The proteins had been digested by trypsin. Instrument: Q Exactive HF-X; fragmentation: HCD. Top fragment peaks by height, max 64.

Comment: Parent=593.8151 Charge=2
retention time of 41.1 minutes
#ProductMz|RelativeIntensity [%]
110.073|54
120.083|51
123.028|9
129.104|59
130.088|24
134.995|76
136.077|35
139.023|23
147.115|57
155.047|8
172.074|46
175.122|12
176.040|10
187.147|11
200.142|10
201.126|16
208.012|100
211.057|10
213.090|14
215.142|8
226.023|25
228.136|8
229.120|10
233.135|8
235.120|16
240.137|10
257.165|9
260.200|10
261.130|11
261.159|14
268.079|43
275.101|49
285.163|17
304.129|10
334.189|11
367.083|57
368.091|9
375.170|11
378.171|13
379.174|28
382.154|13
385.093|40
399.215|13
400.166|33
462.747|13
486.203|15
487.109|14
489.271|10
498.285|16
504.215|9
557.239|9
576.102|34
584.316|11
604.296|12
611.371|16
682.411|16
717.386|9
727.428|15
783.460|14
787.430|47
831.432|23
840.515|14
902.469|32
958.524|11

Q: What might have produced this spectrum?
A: GNIANLDDINK (very high)

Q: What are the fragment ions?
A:
129.104,y1-H2O
147.115,y1
172.074,b2
902.469,y8
130.088,y1-NH3
831.432,y7
285.163,b3
261.159,y2
604.296,y5
489.271,y4
717.386,y6
257.165,a3
155.047,b2-NH3

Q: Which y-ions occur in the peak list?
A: y1, y2, y4, y5, y6, y7 and y8.